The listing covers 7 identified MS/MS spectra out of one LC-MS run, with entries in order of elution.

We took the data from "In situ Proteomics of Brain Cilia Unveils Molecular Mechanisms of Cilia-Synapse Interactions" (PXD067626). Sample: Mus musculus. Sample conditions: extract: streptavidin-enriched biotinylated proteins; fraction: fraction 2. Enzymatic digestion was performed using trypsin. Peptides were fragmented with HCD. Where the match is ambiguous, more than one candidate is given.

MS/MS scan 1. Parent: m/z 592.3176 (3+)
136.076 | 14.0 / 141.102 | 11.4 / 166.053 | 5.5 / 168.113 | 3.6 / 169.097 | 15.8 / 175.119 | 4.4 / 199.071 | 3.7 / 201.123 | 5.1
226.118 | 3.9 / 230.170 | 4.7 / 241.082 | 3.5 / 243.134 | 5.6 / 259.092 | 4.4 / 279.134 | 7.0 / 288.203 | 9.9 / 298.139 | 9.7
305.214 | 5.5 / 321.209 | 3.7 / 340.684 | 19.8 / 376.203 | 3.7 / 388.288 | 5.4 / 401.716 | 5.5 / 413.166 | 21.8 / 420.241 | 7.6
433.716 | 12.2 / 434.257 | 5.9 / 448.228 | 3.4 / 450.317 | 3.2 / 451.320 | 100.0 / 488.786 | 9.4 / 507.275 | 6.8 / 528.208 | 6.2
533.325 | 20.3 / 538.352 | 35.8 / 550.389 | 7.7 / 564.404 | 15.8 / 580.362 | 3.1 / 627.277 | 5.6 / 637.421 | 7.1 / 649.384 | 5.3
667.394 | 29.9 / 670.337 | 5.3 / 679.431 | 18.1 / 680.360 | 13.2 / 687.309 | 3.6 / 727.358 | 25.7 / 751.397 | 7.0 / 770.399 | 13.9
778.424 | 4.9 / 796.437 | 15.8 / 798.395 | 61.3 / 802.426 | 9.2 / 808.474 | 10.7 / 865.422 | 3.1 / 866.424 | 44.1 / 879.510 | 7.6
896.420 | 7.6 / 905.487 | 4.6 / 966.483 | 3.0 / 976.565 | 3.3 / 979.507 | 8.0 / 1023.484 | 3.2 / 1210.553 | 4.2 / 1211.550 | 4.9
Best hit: (tmtpro)-EVM(ox)ADLEESK(tmtpro) - 99%
Theoretical neutral mass: 1773.9316 Da
Bonds covered: 9 of 9
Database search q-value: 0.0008
Observed mass: 1773.931 Da
Explained peaks: 451.320 [y1], 866.424 [b5], 538.352 [y2], 667.394 [y3], 533.325 [b2], 796.437 [y4], 680.360 [b3], 802.426 [b5-CH4SO], 979.507 [b6], 751.397 [b4], 434.257 [b1], 305.214 [cleaved tag], 649.384 [y3-H2O], 778.424 [y4-H2O]

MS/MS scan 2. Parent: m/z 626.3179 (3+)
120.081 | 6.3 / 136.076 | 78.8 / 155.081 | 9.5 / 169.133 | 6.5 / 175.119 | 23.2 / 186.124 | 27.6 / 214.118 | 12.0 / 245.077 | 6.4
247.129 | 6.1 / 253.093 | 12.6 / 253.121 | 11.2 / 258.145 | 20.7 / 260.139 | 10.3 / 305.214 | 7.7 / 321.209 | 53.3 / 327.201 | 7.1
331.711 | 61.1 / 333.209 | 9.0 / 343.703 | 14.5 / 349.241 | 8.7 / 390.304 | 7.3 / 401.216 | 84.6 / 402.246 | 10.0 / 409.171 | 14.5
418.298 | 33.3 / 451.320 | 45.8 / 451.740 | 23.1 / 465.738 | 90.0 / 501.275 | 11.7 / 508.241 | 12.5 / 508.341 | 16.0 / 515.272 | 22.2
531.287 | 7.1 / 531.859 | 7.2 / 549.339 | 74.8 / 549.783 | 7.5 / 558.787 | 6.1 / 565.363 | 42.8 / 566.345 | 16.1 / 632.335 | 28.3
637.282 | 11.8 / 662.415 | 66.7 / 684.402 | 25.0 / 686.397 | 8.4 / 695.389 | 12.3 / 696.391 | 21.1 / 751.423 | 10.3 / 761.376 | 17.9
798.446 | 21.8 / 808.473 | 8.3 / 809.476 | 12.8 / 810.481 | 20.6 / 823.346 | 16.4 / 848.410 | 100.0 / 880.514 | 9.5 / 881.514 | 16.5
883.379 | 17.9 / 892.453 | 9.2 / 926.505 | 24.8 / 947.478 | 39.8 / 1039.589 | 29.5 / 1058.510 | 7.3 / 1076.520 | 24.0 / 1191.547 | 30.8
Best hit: (tmtpro)-IMHDEVSETENIR - 99%
Theoretical neutral mass: 1875.9321 Da
Bonds covered: 11 of 12
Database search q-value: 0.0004
Observed mass: 1875.932 Da
Explained peaks: 848.410 [y7], 465.738 [b5^2+], 401.216 [b4^2+], 549.339 [b2], 947.478 [y8], 418.298 [b1], 1191.547 [y10], 632.335 [y5], 1076.520 [y9], 175.119 [y1], 515.272 [b6^2+], 761.376 [y6], 343.703 [b3^2+], 253.093 [internal HD], 402.246 [y3], 686.397 [b3], 305.214 [cleaved tag], 549.783 [b7-H2O^2+], 1058.510 [y9-H2O], 390.304 [a1], 531.287 [y4], 245.077 [internal DE], 558.787 [b7^2+]

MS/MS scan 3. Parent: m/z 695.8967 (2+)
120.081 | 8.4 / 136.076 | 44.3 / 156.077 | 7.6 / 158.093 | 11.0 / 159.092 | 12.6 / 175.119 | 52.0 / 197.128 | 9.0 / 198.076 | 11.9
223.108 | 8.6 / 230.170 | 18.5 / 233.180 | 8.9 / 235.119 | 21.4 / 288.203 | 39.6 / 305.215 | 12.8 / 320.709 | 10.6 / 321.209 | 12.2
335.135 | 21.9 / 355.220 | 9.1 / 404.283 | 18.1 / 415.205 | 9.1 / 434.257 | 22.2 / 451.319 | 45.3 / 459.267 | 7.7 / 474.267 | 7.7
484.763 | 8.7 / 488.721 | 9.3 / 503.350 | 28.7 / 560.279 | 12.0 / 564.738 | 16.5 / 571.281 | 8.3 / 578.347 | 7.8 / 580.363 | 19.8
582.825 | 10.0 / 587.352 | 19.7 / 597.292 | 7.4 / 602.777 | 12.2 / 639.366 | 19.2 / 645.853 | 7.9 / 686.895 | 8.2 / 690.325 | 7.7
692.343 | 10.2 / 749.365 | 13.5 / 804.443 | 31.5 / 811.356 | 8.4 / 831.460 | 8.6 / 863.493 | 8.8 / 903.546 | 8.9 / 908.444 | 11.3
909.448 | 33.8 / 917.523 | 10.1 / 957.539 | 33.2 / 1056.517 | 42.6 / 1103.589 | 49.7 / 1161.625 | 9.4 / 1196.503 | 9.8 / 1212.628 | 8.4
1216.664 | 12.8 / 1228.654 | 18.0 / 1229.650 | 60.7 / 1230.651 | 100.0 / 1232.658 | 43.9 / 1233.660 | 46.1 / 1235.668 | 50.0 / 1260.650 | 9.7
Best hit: (tmtpro)-ELQELGEIR - 95%
Theoretical neutral mass: 1389.7788 Da
Bonds covered: 5 of 8
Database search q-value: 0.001
Observed mass: 1389.779 Da
Explained peaks: 175.119 [y1], 1103.589 [b7], 288.203 [y2], 957.539 [y8], 804.443 [b4], 434.257 [b1], 587.352 [y5], 305.215 [cleaved tag], 1216.664 [b8], 158.093 [y1-NH3], 917.523 [b5], 686.895 [p-H2O^2+], 474.267 [y4]

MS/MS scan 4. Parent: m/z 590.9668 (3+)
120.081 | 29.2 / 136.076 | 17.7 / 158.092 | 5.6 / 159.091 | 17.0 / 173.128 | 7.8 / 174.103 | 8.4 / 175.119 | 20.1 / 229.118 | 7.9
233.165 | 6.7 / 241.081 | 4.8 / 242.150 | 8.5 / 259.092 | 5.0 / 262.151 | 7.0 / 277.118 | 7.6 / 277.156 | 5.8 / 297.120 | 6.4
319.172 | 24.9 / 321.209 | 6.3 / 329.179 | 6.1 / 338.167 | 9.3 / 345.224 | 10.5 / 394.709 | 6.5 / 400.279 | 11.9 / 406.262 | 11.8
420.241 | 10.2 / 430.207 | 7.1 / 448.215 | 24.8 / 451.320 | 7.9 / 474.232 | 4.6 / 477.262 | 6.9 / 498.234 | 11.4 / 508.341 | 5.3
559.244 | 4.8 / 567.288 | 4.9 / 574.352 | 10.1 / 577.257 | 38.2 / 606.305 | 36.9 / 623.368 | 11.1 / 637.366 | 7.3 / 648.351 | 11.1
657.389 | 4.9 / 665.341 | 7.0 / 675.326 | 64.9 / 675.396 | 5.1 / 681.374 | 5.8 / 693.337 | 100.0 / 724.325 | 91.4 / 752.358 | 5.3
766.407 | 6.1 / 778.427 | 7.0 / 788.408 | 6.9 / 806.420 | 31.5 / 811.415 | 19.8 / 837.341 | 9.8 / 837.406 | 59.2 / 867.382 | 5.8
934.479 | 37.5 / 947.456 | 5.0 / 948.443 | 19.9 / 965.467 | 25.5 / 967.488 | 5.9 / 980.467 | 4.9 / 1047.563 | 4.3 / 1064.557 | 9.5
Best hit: (tmtpro)-DGESLQLFEEGSR - 99%
Theoretical neutral mass: 1769.8756 Da
Bonds covered: 12 of 12
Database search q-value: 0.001
Observed mass: 1769.879 Da
Explained peaks: 693.337 [b4], 724.325 [y6], 675.326 [b4-H2O], 837.406 [y7], 577.257 [y5], 934.479 [b6], 606.305 [b3], 806.420 [b5], 120.081 [F immonium], 965.467 [y8], 319.172 [y3], 448.215 [y4], 175.119 [y1], 948.443 [y8-NH3], 420.241 [b1], 242.150 [internal LQ], 277.118 [internal FE], 430.207 [y4-H2O], 665.341 [a4], 778.427 [a5], 262.151 [y2], 477.262 [b2], 788.408 [b5-H2O], 329.179 [internal SLQ], 158.092 [y1-NH3], 259.092 [internal EE], 947.456 [y8-H2O], 241.081 [internal EE-H2O], 559.244 [y5-H2O], 474.232 [y8-H2O^2+], 1047.563 [b7]

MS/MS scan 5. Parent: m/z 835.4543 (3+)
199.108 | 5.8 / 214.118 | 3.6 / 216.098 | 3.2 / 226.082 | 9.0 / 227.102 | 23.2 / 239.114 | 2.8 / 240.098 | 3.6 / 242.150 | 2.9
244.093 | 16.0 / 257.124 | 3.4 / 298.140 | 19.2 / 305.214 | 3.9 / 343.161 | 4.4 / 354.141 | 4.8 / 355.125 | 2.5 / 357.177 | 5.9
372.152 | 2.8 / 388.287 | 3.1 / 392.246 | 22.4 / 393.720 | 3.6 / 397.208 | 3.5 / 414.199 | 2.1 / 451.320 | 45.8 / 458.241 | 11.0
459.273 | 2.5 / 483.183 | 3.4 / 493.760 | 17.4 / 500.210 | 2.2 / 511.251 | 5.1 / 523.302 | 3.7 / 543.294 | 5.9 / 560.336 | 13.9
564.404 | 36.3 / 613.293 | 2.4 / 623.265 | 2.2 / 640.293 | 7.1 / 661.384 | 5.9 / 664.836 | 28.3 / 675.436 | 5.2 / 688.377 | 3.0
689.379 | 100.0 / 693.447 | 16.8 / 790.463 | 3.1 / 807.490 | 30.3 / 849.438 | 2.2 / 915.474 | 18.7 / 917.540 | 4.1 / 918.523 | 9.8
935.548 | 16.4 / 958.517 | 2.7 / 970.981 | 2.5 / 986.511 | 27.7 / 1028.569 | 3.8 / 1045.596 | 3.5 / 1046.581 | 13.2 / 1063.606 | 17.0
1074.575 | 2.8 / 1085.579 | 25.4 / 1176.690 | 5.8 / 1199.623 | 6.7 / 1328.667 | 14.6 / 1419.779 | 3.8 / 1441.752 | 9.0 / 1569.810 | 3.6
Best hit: (tmtpro)-SPAEPEAVNEIQQNELK(tmtpro) - 99%
Theoretical neutral mass: 2503.3415 Da
Bonds covered: 14 of 16
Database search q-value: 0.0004
Observed mass: 2503.341 Da
Explained peaks: 689.379 [b4], 451.320 [y1], 564.404 [y2], 807.490 [y4], 986.511 [b7], 1085.579 [b8], 227.102 [internal EP], 392.246 [b1], 298.140 [internal PAE], 915.474 [b6], 1063.606 [y6], 693.447 [y3], 935.548 [y5], 244.093 [internal NE], 1328.667 [b10], 560.336 [b3], 1046.581 [y6-NH3], 918.523 [y5-NH3], 1441.752 [b11], 226.082 [internal NE-H2O], 640.293 [internal PEAVNE], 1199.623 [b9], 357.177 [internal NEI], 661.384 [a4], 199.108 [internal EP-CO], 1176.690 [y7], 675.436 [y3-H2O], 511.251 [internal PEAVN], 354.141 [internal QNE-H2O], 343.161 [internal VNE], 917.540 [y5-H2O], 305.214 [cleaved tag], 1419.779 [y9], 523.302 [y6-H2O^2+], 1569.810 [b12], 214.118 [internal VN], 1045.596 [y6-H2O], 397.208 [internal PEAV], 257.124 [internal QQ], 216.098 [internal NE-CO], 790.463 [y4-NH3], 242.150 [internal IQ], 372.152 [internal QNE], 958.517 [a7], 459.273 [y5-H2O^2+], 500.210 [internal QQNE], 414.199 [internal EAVN]

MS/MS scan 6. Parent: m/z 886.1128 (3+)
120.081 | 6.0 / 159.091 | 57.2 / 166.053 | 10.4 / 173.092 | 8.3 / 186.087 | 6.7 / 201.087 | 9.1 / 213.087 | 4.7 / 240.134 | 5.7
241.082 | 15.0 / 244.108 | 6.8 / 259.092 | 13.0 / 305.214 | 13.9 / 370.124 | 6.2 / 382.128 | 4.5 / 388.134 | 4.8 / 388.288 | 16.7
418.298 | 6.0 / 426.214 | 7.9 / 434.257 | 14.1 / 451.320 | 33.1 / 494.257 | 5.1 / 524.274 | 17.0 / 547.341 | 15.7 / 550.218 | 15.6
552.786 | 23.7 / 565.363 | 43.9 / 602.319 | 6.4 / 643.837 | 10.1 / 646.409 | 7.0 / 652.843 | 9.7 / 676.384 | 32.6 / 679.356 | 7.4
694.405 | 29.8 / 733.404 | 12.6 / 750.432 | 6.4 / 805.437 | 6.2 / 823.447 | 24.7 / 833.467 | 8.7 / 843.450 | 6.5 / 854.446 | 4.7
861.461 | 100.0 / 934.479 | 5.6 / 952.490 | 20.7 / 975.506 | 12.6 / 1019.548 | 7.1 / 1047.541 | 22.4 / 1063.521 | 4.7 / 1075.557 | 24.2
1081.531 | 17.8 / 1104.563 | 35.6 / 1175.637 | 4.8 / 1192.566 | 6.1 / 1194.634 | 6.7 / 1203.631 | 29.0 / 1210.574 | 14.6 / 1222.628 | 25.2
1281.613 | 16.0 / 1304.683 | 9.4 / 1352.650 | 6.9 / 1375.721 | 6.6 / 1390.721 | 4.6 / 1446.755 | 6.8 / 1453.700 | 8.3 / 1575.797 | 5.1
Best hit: (tmtpro)-EIEGQWGVTAAEEEEENK(tmtpro) - 99%
Theoretical neutral mass: 2655.3161 Da
Bonds covered: 17 of 17
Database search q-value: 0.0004
Observed mass: 2655.317 Da
Explained peaks: 861.461 [b5], 159.091 [W immonium], 565.363 [y2], 1104.563 [b7], 451.320 [y1], 676.384 [b3], 694.405 [y3], 1203.631 [b8], 823.447 [y4], 1047.541 [b6], 952.490 [y5], 1081.531 [y6], 1281.613 [y8], 547.341 [b2], 241.082 [internal EE-H2O], 1210.574 [y7], 434.257 [b1], 305.214 [cleaved tag], 259.092 [internal EE], 733.404 [b4], 1304.683 [b9], 201.087 [internal AE], 833.467 [a5], 1453.700 [y10], 173.092 [internal TA], 1019.548 [a6], 1352.650 [y9], 1446.755 [b11], 244.108 [internal WG], 186.087 [internal GQ], 1375.721 [b10], 843.450 [b5-H2O], 805.437 [y4-H2O], 370.124 [internal EEE-H2O], 1192.566 [y7-H2O], 934.479 [y5-H2O], 1575.797 [b12], 388.134 [internal EEE], 1175.637 [a8], 1063.521 [y6-H2O]

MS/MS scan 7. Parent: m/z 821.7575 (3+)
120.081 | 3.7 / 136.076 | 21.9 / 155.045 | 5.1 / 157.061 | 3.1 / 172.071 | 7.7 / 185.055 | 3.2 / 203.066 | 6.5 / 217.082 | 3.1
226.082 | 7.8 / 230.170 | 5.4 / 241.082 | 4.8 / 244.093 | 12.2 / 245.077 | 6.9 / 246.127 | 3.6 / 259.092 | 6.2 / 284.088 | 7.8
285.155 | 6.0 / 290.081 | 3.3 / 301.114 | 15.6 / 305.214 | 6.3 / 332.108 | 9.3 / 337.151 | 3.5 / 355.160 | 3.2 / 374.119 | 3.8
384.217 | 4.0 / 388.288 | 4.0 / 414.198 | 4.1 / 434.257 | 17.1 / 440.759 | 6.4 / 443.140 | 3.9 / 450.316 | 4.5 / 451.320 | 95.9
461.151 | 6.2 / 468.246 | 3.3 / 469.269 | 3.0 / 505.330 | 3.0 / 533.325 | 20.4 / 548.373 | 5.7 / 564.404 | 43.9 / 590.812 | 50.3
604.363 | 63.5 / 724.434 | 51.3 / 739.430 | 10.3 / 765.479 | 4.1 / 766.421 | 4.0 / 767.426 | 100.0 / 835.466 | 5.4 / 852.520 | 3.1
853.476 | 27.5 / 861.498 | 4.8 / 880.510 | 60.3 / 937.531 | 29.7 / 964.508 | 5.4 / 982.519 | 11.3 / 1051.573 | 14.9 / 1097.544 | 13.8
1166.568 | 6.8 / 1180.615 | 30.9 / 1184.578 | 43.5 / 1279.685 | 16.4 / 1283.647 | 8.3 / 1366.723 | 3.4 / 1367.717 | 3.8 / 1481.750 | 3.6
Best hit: (tmtpro)-EVAYLGNEVSDEEC(cam)LK(tmtpro) - 99%
Theoretical neutral mass: 2462.2496 Da
Bonds covered: 15 of 15
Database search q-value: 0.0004
Observed mass: 2462.251 Da
Explained peaks: 767.426 [b4], 451.320 [y1], 604.363 [b3], 880.510 [b5], 724.434 [y3], 564.404 [y2], 1184.578 [y7], 1180.615 [b8], 937.531 [b6], 853.476 [y4], 136.076 [Y immonium], 533.325 [b2], 434.257 [b1], 1279.685 [b9], 301.114 [internal GNE], 1051.573 [b7], 1097.544 [y6], 244.093 [internal NE], 982.519 [y5], 739.430 [a4], 332.108 [internal SDE], 1283.647 [y8], 226.082 [internal NE-H2O], 172.071 [internal GN], 245.077 [internal DE], 1166.568 [y7-H2O], 203.066 [internal SD], 305.214 [cleaved tag], 259.092 [internal EE], 461.151 [internal SDEE], 285.155 [internal LGN], 835.466 [y4-H2O], 964.508 [y5-H2O], 241.082 [internal EE-H2O], 414.198 [internal LGNE], 374.119 [internal DEE], 1367.717 [b10 isotope], 1481.750 [b11], 1366.723 [b10], 290.081 [internal EC(cam)], 185.055 [internal SD-H2O], 852.520 [a5], 217.082 [internal DE-CO], 505.330 [a2]